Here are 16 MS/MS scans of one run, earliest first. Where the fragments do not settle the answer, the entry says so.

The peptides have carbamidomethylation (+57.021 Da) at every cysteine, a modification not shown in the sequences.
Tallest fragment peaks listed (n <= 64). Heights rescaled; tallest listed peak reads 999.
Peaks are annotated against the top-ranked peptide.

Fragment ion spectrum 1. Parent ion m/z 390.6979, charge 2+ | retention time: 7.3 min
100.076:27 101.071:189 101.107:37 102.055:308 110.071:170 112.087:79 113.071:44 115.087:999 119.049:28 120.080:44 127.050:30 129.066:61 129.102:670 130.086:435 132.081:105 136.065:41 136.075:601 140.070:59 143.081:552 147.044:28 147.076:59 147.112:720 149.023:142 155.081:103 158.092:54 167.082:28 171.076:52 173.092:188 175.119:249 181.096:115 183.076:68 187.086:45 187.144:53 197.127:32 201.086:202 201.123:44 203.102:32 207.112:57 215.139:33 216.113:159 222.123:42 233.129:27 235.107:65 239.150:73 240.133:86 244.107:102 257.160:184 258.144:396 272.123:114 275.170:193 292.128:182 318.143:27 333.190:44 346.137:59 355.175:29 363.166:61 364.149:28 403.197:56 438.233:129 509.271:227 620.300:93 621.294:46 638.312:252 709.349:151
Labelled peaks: 147.11 is y1; 275.17 is y2; 438.23 is y3; 509.27 is y4; 638.31 is y5; 709.35 is y6; 355.18 is y6 2+; 143.08 is b2; 272.12 is b3; 129.10 is y1-H2O; 130.09 is y1-NH3; 257.16 is y2-H2O; 258.14 is y2-NH3; 620.30 is y5-H2O; 115.09 is a2; 173.09 is AE-CO internal; 183.08 is AE-H2O internal; 201.09 is AE internal; 207.11 is AY-CO internal; 235.11 is AY internal; 292.13 is YQ internal; 346.14 is EAY-H2O internal; 363.17 is AYQ internal; 364.15 is EAY internal; 101.07 is Q immonium; 101.11 is K immonium; 102.06 is E immonium; 136.08 is Y immonium
Best hit: AAEAYQK
ID confidence: 99%
Other contenders: none close
PTMs: none
Molecular formula: C34H53N9O12
Calculated mass: 779.3814 Da
Precursor error: -0.2 ppm
Share of listed intensity explained: 75%
Protein: Tonsoku-like protein (TONSL, Q96HA7)

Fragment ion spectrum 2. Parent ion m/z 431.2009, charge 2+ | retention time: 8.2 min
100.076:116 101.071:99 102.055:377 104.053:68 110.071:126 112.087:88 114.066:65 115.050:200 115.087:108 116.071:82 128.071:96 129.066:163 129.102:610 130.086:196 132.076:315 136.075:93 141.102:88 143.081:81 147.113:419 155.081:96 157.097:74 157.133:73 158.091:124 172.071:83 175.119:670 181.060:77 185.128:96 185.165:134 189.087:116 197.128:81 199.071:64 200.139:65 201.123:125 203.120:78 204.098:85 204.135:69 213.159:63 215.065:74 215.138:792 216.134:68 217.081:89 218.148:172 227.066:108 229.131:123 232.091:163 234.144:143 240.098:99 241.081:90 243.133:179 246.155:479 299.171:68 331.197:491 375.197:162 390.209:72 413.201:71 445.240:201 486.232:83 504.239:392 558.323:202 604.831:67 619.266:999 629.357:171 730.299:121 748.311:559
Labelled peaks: 175.12 is y1; 246.16 is y2; 375.20 is y3; 504.24 is y4; 619.27 is y5; 748.31 is y6; 243.13 is b2; 158.09 is y1-NH3; 229.13 is y2-NH3; 486.23 is y4-H2O; 730.30 is y6-H2O; 215.14 is a2; 102.06 is E immonium; 112.09 is R-NH3 immonium
Best hit: LEDEEAR
ID confidence: 99%
Other contenders: none close
PTMs: none
Molecular formula: C34H56N10O16
Calculated mass: 860.3876 Da
Precursor error: -0.4 ppm
Share of listed intensity explained: 44%
Protein: tRNA (guanosine(18)-2'-O)-methyltransferase TARBP1 (TARBP1, Q13395)

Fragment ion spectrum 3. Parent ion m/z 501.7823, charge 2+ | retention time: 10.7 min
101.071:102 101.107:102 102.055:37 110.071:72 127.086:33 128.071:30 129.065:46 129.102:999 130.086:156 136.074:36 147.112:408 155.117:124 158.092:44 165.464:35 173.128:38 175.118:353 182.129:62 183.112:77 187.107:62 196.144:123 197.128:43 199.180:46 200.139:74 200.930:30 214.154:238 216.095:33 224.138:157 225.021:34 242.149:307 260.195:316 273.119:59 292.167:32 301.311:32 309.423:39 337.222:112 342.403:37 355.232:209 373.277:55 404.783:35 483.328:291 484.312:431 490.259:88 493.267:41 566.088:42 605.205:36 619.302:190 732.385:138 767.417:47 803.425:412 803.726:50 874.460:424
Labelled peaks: 175.12 is y1; 490.26 is y4; 619.30 is y5; 732.39 is y6; 803.43 is y7; 874.46 is y8; 200.14 is b2; 158.09 is y1-NH3; 273.12 is y2-NH3; 182.13 is b2-H2O; 183.11 is b2-NH3; 101.11 is a1; 493.27 is precursor-NH3 2+; 102.06 is E immonium
Best hit: KAALETVDR
ID confidence: 99%
Other contenders: none close
PTMs: none
Molecular formula: C42H75N13O15
Calculated mass: 1001.5506 Da
Precursor error: -0.5 ppm
Share of listed intensity explained: 30%
Protein: Serine/threonine-protein kinase mTOR (MTOR, P42345)

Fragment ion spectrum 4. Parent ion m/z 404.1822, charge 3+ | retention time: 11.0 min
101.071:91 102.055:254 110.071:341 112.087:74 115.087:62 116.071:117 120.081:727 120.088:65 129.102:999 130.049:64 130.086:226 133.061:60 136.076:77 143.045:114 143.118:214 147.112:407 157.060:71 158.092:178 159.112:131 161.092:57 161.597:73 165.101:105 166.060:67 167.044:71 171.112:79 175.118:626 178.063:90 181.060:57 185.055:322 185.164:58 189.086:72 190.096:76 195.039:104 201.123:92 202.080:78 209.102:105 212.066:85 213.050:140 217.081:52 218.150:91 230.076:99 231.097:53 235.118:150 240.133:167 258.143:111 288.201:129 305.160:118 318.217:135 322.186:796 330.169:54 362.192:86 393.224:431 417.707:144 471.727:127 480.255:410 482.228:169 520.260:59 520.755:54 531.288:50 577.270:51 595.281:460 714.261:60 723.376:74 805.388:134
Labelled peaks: 175.12 is y1; 322.19 is y2; 161.60 is y2 2+; 393.22 is y3; 480.26 is y4; 595.28 is y5; 723.38 is y6; 362.19 is y6 2+; 230.08 is b2; 158.09 is y1-NH3; 305.16 is y2-NH3; 577.27 is y5-H2O; 417.71 is y7-H2O 2+; 482.23 is y8-H2O 2+; 212.07 is b2-H2O; 213.05 is b2-NH3; 714.26 is b6-NH3; 202.08 is a2; 240.13 is EK-H2O internal; 258.14 is EK internal; 102.06 is E immonium; 112.09 is R-NH3 immonium; 120.08 is F immonium
Best hit: DNEEKDSAFR
ID confidence: 99%
Other contenders: none close
PTMs: none
Molecular formula: C49H75N15O21
Calculated mass: 1209.5262 Da
Precursor error: -1.2 ppm
Share of listed intensity explained: 50%

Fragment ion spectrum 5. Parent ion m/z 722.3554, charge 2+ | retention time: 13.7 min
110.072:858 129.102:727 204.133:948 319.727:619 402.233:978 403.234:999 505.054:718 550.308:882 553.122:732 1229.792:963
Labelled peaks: 204.13 is y2; 402.23 is y4; 129.10 is y1-H2O
Best hit: KEAAAQEAGADTPGK
ID confidence: 60%
Other contenders: none close

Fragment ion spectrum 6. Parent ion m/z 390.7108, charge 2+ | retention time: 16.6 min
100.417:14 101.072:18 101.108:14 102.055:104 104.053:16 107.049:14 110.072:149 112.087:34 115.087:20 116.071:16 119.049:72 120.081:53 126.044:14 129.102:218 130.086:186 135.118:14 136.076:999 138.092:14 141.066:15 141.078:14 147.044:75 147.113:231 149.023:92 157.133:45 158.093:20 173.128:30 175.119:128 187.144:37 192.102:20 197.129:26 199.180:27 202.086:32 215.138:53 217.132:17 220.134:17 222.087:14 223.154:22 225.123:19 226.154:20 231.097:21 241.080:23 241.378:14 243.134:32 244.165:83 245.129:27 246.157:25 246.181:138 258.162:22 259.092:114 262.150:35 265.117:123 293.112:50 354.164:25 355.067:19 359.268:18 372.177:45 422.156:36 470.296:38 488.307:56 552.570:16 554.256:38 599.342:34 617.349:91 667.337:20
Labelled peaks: no ion series assigned
Best hit: no confident match

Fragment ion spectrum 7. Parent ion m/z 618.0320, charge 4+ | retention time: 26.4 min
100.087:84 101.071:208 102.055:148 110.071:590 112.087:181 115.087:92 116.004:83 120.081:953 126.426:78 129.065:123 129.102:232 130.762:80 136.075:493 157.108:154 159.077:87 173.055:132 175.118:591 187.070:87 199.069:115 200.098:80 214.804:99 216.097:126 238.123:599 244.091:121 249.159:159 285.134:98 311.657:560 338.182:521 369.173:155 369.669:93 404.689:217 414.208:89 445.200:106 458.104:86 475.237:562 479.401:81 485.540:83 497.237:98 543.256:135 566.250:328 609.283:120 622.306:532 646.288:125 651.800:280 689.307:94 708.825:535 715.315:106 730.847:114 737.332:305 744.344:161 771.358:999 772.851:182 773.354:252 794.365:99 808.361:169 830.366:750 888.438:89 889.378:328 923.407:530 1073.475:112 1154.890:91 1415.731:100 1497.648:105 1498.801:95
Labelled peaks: 175.12 is y1; 622.31 is y5; 311.66 is y5 2+; 737.33 is y6; 369.17 is y6 2+; 808.36 is y7; 404.69 is y7 2+; 157.11 is y1-H2O; 101.07 is Q immonium; 112.09 is R-NH3 immonium
Best hit: RIGDPQLVICM[+15.9949]DCSADTMTNR
ID confidence: 60%
Other contenders: none close

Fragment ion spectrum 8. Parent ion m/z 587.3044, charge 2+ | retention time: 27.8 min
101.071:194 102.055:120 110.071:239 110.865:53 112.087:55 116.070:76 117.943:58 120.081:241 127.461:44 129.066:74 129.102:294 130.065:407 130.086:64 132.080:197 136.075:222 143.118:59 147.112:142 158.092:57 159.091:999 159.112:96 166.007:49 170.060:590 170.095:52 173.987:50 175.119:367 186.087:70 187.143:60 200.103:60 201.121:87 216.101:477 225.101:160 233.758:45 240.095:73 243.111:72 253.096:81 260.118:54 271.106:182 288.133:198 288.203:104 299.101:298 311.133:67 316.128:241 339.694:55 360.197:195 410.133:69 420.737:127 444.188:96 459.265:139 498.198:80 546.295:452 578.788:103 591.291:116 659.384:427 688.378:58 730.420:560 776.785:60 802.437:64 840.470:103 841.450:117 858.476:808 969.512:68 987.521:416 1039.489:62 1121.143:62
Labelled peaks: 175.12 is y1; 360.20 is y3; 459.27 is y4; 546.30 is y5; 659.38 is y6; 730.42 is y7; 858.48 is y8; 987.52 is y9; 316.13 is b2; 444.19 is b3; 158.09 is y1-NH3; 840.47 is y8-H2O; 841.45 is y8-NH3; 420.74 is y8-H2O 2+; 969.51 is y9-H2O; 498.20 is b4-NH3; 288.13 is a2; 578.79 is precursor-NH3 2+; 186.09 is GQ internal; 200.10 is QA internal; 201.12 is LS internal; 101.07 is Q immonium; 102.06 is E immonium; 112.09 is R-NH3 immonium; 159.09 is W immonium
Best hit: WEQALSVGQR
ID confidence: 99%
Other contenders: none close
PTMs: none
Molecular formula: C51H80N16O16
Calculated mass: 1172.5938 Da
Precursor error: +0.4 ppm
Share of listed intensity explained: 54%
Protein: Mitoguardin 2 (MIGA2, Q7L4E1)

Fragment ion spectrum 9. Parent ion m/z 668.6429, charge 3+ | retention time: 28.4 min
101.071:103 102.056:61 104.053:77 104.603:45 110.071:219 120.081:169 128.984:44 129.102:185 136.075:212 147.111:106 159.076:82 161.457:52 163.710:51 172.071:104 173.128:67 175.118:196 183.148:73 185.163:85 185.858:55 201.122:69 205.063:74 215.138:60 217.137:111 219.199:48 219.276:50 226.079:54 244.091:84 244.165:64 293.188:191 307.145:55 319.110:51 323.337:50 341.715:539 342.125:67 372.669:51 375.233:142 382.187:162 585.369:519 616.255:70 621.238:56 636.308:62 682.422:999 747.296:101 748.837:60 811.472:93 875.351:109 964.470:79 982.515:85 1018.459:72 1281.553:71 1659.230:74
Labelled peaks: 175.12 is y1; 375.23 is y3; 585.37 is y5; 293.19 is y5 2+; 682.42 is y6; 341.72 is y6 2+; 811.47 is y7; 982.52 is y9; 382.19 is b3; 616.26 is b5; 747.30 is b6; 875.35 is b7; 217.14 is a2; 172.07 is GN internal; 173.13 is IS-CO internal; 201.12 is IS internal; 205.06 is M[+15.9949]G internal; 226.08 is NE-H2O internal; 244.09 is NE internal; 101.07 is Q immonium; 102.06 is E immonium; 104.05 is M immonium; 110.07 is H immonium
Best hit: MIHM[+15.9949]SMQM[+15.9949]GNEPPISLR
ID confidence: 85%
Other contenders: MIHMSM[+15.9949]QM[+15.9949]GNEPPISLR (10%)
The peaks do not settle the modification site.
PTMs: oxidation on M4 and oxidation on M8
Molecular formula: C82H138N24O26S4
Calculated mass: 2002.9097 Da
Precursor error: -1.4 ppm
Share of listed intensity explained: 67%
Protein: Nuclear pore complex protein Nup205 (NUP205, Q92621)

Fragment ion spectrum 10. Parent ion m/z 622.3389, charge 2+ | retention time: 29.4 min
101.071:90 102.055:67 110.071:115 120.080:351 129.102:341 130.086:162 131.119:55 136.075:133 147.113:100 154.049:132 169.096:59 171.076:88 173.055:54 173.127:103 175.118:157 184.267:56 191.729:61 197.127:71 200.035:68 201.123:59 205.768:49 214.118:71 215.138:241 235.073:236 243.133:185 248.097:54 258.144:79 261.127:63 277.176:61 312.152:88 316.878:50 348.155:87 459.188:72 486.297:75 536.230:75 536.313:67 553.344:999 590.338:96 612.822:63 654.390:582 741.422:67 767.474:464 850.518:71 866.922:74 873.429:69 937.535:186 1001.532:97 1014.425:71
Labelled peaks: 175.12 is y1; 553.34 is y5; 277.18 is y5 2+; 654.39 is y6; 767.47 is y7; 1001.53 is y9; 243.13 is b2; 536.31 is y5-NH3; 312.15 is b3-H2O; 459.19 is b4-H2O; 215.14 is a2; 590.34 is precursor-CH4SO 2+; 235.07 is SM[+15.9949] internal; 261.13 is M[+15.9949]L internal; 348.16 is SM[+15.9949]L internal; 102.06 is E immonium
Best hit: LESM[+15.9949]LTPPIAR
ID confidence: 99%
Other contenders: none close
PTMs: oxidation on M4
Molecular formula: C54H94N14O17S
Calculated mass: 1242.6642 Da
Precursor error: -0.8 ppm
Share of listed intensity explained: 53%
Protein: Fanconi anemia group D2 protein (FANCD2, Q9BXW9)

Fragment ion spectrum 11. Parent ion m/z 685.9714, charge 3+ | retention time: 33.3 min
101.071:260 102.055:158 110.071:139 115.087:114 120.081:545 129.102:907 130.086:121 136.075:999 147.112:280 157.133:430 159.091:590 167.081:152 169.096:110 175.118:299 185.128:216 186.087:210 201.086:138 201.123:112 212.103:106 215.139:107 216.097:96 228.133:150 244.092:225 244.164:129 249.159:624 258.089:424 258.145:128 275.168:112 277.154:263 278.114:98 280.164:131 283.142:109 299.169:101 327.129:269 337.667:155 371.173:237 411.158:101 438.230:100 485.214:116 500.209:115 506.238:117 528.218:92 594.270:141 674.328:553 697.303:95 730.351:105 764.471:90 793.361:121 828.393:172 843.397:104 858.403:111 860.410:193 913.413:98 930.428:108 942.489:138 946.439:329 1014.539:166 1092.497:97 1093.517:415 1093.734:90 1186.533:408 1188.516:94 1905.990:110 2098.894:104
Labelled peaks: 147.11 is y1; 275.17 is y2; 506.24 is y4; 674.33 is y6; 337.67 is y6 2+; 860.41 is y7; 1186.53 is y11; 186.09 is b3; 500.21 is b6; 129.10 is y1-H2O; 130.09 is y1-NH3; 258.15 is y2-NH3; 212.10 is PGG internal; 283.14 is GQP internal; 327.13 is PGGD internal; 371.17 is PCL internal; 528.22 is PACAQ internal; 101.07 is Q immonium; 102.06 is E immonium; 159.09 is W immonium
Best hit: GGAEGQPCLPGGDWPACAQK
ID confidence: 90%
Other contenders: none close
PTMs: only the fixed ones
Molecular formula: C86H130N26O29S2
Calculated mass: 2054.8938 Da
Precursor error: -0.7 ppm
Share of listed intensity explained: 37%
Protein: Integrator complex assembly factor BRAT1 (BRAT1, Q6PJG6)

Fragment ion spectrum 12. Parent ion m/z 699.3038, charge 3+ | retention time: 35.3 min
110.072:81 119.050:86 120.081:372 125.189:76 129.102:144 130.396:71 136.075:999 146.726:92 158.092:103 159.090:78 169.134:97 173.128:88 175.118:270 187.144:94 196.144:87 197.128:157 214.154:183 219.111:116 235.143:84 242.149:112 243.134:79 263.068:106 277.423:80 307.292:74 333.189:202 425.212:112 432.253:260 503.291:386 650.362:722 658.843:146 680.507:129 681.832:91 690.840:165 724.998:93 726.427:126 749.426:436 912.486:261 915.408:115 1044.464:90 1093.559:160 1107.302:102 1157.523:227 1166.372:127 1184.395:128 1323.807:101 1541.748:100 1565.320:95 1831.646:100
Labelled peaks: 175.12 is y1; 333.19 is y3; 432.25 is y4; 503.29 is y5; 650.36 is y6; 749.43 is y7; 912.49 is y8; 1184.40 is b10; 158.09 is y1-NH3; 1166.37 is b10-H2O; 173.13 is a2; 219.11 is FA internal; 263.07 is DM[+15.9949] internal; 120.08 is F immonium; 136.08 is Y immonium
Best hit: VTM[+15.9949]NDEDM[+15.9949]DTYVFAVGTR
ID confidence: 90%
Other contenders: none close
PTMs: oxidation on M3 and oxidation on M8
Molecular formula: C87H134N22O34S2
Calculated mass: 2094.8874 Da
Precursor error: +1.0 ppm
Share of listed intensity explained: 56%
Protein: PAT complex subunit CCDC47 (CCDC47, Q96A33)

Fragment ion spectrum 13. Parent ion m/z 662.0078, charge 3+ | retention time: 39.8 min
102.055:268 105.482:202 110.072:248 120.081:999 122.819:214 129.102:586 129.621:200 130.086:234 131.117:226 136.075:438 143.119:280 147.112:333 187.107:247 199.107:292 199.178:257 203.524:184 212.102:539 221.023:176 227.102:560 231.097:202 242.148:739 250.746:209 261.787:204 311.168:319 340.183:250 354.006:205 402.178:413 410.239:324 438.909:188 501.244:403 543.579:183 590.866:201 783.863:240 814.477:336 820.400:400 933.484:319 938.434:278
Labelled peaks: 147.11 is y1; 820.40 is y7; 933.48 is y8; 242.15 is b2; 402.18 is b3; 501.24 is b4; 938.43 is b8; 129.10 is y1-H2O; 130.09 is y1-NH3; 311.17 is VPN internal; 340.18 is PEL internal; 102.06 is E immonium
Best hit: LQCVPNPELLQTEDSLK
ID confidence: 90%
Other contenders: none close
PTMs: only the fixed ones
Molecular formula: C85H142N22O30S
Calculated mass: 1982.9983 Da
Precursor error: +1.7 ppm
Share of listed intensity explained: 38%
Protein: Protein VAC14 homolog (VAC14, Q08AM6)

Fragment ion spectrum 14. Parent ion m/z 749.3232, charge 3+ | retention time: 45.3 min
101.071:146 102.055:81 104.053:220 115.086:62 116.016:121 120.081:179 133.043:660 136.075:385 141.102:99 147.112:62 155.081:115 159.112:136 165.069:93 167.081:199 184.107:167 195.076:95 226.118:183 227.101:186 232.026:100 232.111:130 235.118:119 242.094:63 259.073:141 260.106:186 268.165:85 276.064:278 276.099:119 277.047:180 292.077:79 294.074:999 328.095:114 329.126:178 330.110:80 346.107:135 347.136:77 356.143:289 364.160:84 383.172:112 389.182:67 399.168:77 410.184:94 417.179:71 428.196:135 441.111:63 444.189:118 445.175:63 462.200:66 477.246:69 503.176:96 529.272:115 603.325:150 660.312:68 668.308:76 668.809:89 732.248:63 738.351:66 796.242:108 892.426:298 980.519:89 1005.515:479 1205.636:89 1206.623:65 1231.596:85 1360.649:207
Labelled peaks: 294.07 is y2; 441.11 is y3; 796.24 is y6; 260.11 is b2; 347.14 is b3; 276.06 is y2-H2O; 732.25 is y6-CH4SO; 242.09 is b2-H2O; 329.13 is b3-H2O; 330.11 is b3-NH3; 428.20 is b4-H2O; 660.31 is b12-H2O 2+; 101.07 is a1; 232.11 is a2; 268.17 is PGI internal; 356.14 is PEE internal; 364.16 is PHE internal; 477.25 is PHEI internal; 503.18 is PEEM[+15.9949] internal; 529.27 is PGIFN internal; 102.06 is E immonium; 104.05 is M immonium; 120.08 is F immonium; 133.04 is C(cam) immonium
Best hit: QMSVPGIFNPHEIPEEM[+15.9949]CD
ID confidence: 85%
Other contenders: none close
PTMs: oxidation on M17
Molecular formula: C95H144N24O33S3
Calculated mass: 2244.9490 Da
Precursor error: -0.5 ppm
Share of listed intensity explained: 46%
Protein: Exportin-1 (XPO1, O14980)

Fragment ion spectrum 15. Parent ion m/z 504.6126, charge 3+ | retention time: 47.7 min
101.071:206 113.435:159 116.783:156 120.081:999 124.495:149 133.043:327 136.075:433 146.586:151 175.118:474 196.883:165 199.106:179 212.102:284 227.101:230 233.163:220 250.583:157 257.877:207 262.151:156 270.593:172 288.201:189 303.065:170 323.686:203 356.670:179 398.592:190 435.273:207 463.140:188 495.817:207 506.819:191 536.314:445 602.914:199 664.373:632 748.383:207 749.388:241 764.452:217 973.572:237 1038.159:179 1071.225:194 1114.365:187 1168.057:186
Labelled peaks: 175.12 is y1; 288.20 is y2; 435.27 is y3; 536.31 is y4; 664.37 is y5; 973.57 is y8; 212.10 is b3; 749.39 is b8; 323.69 is y5-H2O 2+; 199.11 is PT internal; 227.10 is PE internal; 101.07 is Q immonium; 120.08 is F immonium
Best hit: GGPEPTPLVQTFLR
ID confidence: 99%
Other contenders: none close
PTMs: none
Molecular formula: C69H110N18O20
Calculated mass: 1510.8144 Da
Precursor error: +1.1 ppm
Share of listed intensity explained: 48%
Protein: Vitamin K-dependent gamma-carboxylase (GGCX, P38435)

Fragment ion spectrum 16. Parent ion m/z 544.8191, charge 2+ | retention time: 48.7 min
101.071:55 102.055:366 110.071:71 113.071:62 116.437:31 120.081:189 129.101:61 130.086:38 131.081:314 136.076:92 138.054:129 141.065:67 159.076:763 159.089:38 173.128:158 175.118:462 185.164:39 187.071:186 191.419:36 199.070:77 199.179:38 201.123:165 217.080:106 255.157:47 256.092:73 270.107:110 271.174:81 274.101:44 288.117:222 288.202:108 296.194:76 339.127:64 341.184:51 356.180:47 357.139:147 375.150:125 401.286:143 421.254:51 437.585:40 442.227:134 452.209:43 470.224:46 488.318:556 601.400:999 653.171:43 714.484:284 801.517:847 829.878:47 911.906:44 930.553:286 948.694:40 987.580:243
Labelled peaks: 175.12 is y1; 288.20 is y2; 401.29 is y3; 488.32 is y4; 601.40 is y5; 714.48 is y6; 801.52 is y7; 930.55 is y8; 987.58 is y9; 159.08 is b2; 288.12 is b3; 375.15 is b4; 271.17 is y2-NH3; 141.07 is b2-H2O; 270.11 is b3-H2O; 357.14 is b4-H2O; 470.22 is b5-H2O; 131.08 is a2; 173.13 is SI-CO internal; 187.07 is GE internal; 199.07 is ES-H2O internal; 201.12 is SI internal; 217.08 is ES internal; 256.09 is GES-H2O internal; 274.10 is GES internal; 102.06 is E immonium
Best hit: TGESILSLLR
ID confidence: 99%
Other contenders: none close
PTMs: none
Molecular formula: C47H85N13O16
Calculated mass: 1087.6237 Da
Precursor error: -0.1 ppm
Share of listed intensity explained: 81%
Protein: Dol-P-Man:Man(5)GlcNAc(2)-PP-Dol alpha-1,3-mannosyltransferase (ALG3, Q92685)

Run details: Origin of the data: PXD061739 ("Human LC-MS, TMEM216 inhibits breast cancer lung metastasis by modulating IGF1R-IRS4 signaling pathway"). The sample comes from Homo sapiens. The sample: strain: 293FT; material: cells; genotype: Flag-TMEM216 expression; treatment: Flag pull-down, bait TMEM216; extract: anti-Flag affinity eluate, SDS-PAGE gel band. Protease used: trypsin. Fragment spectra were generated by HCD and measured on Q Exactive.